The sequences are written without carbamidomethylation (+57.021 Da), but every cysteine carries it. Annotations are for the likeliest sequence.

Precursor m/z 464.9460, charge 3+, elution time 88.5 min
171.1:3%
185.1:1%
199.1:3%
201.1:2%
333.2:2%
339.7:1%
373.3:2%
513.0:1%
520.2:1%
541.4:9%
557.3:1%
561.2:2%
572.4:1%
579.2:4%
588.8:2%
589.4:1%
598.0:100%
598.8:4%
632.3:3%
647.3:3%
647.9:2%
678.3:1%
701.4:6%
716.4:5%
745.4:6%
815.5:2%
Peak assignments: 541.4 y10 2+, 598.0 y11 2+, 647.3 y12 2+, 199.1 b2, 171.1 a2
Call: VVIGTHAINEVLK 90%
Elemental formula: C63H109N17O18
Matched intensity: 70%
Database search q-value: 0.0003
From protein: RNA methyltransferase (B9G79_04300, A0A1Z3N5U2)
Location: 54-66
Taxon: Bdellovibrio bacteriovorus
Precursor neutral mass: 1391.816 Da

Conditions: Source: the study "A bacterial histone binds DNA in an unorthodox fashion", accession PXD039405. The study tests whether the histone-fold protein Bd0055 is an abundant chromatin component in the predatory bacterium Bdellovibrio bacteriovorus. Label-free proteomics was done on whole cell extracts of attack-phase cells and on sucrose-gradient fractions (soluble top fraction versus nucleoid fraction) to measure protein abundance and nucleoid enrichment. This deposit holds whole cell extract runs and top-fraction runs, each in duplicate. The sample: organism: Bdellovibrio bacteriovorus; material: cells; extract: sucrose gradient top fraction (soluble cytosolic proteins); method: LTQ Orbitrap Velos, CID, 120 min stepped gradient. The enzyme used for digestion was trypsin. Fragmentation was done with CID. MS2 resolution: low (0.5 m/z tolerance).